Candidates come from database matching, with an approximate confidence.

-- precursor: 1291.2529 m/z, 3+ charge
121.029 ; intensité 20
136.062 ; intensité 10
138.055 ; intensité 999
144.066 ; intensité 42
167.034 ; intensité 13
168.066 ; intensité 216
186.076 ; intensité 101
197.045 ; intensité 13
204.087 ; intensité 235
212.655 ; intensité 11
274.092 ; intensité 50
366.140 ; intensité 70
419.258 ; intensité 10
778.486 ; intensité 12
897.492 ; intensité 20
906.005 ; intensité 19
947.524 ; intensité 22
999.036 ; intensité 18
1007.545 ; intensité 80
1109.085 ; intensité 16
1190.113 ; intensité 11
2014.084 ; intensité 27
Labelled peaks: nothing assigned
Proposed peptide: unknown
Precursor neutral mass: 3870.737 Da

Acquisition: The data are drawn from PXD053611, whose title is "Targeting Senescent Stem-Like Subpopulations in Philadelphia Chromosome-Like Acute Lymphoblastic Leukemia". Sampled organism(s): Mus musculus. Recorded for this sample: run type: fraction series; material: leukemia cells from xenograft; health: CRLF2-rearranged Ph-like B-cell acute lymphoblastic leukemia; treatment: ruxolitinib in vivo; extract: TiO2 phosphopeptide enrichment; mixed channels: ruxolitinib 0, 3, 7, 28, 56 days in two xenograft models; fraction: 10. The protease used was trypsin. The spectra come from Q Exactive HF, and fragmentation was by HCD.